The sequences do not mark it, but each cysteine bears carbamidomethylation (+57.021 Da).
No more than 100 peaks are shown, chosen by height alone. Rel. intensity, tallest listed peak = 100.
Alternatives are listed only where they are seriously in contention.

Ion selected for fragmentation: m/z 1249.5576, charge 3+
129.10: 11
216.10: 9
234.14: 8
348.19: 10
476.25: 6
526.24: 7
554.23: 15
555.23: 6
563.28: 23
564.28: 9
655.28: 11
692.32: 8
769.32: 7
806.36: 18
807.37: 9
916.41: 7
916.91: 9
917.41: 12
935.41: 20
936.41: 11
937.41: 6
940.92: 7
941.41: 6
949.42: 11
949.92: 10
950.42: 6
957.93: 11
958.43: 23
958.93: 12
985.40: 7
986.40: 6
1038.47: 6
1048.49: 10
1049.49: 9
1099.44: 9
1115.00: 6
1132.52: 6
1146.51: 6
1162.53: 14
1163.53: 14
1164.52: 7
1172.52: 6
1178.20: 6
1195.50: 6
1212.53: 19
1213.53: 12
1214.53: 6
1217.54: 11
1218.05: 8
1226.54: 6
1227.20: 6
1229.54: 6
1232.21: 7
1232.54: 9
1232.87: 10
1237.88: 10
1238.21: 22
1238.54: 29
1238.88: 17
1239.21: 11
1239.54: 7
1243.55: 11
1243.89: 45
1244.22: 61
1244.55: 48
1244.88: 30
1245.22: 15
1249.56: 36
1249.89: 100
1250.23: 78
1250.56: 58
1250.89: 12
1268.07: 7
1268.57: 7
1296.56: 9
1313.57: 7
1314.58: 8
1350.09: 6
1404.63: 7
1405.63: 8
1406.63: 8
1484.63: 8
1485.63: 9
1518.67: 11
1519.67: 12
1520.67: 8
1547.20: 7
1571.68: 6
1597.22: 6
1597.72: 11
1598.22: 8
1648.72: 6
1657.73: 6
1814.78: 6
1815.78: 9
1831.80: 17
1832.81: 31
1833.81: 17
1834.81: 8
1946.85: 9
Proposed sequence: NTSNHTNSENLTGNSTKN[Deamidated]PSENNQNLENESQNSK
Est. probability: 0.70
Lower-ranked matches: NTSNHTNSENLTGN[Deamidated]STKNPSENNQNLENESQNSK, probability 0.25
The site of the modification is ambiguous.
Neutral mass: 3745.651 Da
Peak labels, assuming the first: y1-18 = 129.10, b2 = 216.10, y2 = 234.14, y3 = 348.19, y4 = 476.25, a5 = 526.24, b5 = 554.23, b5 isotope = 555.23, y5 = 563.28, y5 isotope = 564.28, b6 = 655.28, y6 = 692.32, b7 = 769.32, y7 = 806.36, y7 isotope = 807.37, y16^2+ = 916.41, y16^2+ isotope = 916.91, y8-18 = 917.41, y8 = 935.41, y8 isotope = 936.41, y8 2nd isotope = 937.41, b18-18^2+ = 949.42, b18-18^2+ isotope = 949.92, b18-18^2+ 2nd isotope = 950.42, b18^2+ = 958.43, b18^2+ isotope = 958.93, b9 = 985.40, b9 isotope = 986.40, y9 = 1048.49, y9 isotope = 1049.49, b10 = 1099.44, b21^2+ = 1115.00, y10 = 1162.53, y10 isotope = 1163.53, y10 2nd isotope = 1164.52, b11-17 = 1195.50, b11 = 1212.53, b11 isotope = 1213.53, b11 2nd isotope = 1214.53, y22^2+ = 1217.54, y22^2+ isotope = 1218.05, precursor-18^3+ = 1243.55, precursor-17^3+ = 1243.89, precursor-17^3+ isotope = 1244.22, precursor-17^3+ 2nd isotope = 1244.55, precursor-17^3+ 3rd isotope = 1244.88, precursor^3+ = 1249.56, precursor^3+ isotope = 1249.89, precursor^3+ 2nd isotope = 1250.23, precursor^3+ 3rd isotope = 1250.56, y23^2+ = 1268.07, y23^2+ isotope = 1268.57, b12-17 = 1296.56, b12 = 1313.57, b12 isotope = 1314.58, b25^2+ = 1350.09, y12 = 1404.63, y12 isotope = 1405.63, y12 2nd isotope = 1406.63, b14 = 1484.63, b14 isotope = 1485.63, y13 = 1518.67, b28-17^2+ = 1519.67, b15 = 1571.68, y29^2+ = 1597.22, y29^2+ isotope = 1597.72, y29^2+ 2nd isotope = 1598.22, y16-17 = 1814.78, y16-17 isotope = 1815.78, y16 = 1831.80, y16 isotope = 1832.81, y16 2nd isotope = 1833.81, y16 3rd isotope = 1834.81, y17 = 1946.85

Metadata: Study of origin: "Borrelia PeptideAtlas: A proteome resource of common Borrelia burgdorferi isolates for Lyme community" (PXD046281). The sample is from Borreliella burgdorferi. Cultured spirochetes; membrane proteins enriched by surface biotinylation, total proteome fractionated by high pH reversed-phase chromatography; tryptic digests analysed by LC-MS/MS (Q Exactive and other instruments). Sample details: run type: fraction series; strain: B31-5A4; extract: total proteome, high pH reversed-phase fractionation; fraction: fraction 8.